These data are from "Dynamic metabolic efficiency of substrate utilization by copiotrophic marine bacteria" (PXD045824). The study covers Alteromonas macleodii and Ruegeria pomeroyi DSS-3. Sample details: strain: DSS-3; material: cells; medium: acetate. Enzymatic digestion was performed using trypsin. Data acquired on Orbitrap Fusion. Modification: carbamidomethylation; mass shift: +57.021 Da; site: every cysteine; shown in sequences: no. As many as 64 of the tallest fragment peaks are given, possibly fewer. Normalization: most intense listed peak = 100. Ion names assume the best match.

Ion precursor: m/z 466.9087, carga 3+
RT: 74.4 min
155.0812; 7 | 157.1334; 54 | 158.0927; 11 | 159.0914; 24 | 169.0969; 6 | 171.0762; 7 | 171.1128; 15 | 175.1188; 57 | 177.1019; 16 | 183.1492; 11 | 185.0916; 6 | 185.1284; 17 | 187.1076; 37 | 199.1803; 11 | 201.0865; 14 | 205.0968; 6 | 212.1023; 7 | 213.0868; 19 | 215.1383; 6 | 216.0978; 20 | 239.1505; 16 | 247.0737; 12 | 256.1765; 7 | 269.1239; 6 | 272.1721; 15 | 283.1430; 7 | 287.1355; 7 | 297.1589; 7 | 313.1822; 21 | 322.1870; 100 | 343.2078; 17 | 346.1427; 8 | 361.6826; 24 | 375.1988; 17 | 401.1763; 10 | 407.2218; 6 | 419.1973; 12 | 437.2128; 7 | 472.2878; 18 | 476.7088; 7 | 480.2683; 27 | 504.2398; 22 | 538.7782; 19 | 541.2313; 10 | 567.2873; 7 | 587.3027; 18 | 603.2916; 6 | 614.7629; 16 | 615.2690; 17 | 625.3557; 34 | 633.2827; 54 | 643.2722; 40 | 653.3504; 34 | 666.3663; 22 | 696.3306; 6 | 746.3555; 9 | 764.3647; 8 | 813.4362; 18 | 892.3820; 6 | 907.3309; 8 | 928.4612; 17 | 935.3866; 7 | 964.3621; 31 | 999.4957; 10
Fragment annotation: 157.1334 = a2, 158.0927 = y1-NH3, 175.1188 = y1, 185.1284 = b2, 216.0978 = internal SGA, 272.1721 = y2, 287.1355 = internal SGAA, 343.2078 = y3, 407.2218 = y7^2, 480.2683 = y4, 666.3663 = y6, 813.4362 = y7, 928.4612 = y8, 999.4957 = y9
Best candidate: ALSGAADFSVHAPR
Assignment confidence: 99%
Calculated monoisotopic mass: 1397.7052 Da
Matched intensity: 27%
Bonds covered: 9 of 13
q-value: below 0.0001
Species: Ruegeria pomeroyi
Probably co-isolated: VRPNWLEEAER/3 at m/z 466.91, with 256.1765 = b2, 375.1988 = y3, 504.2398 = y4, 633.2827 = y5, 653.3504 = b5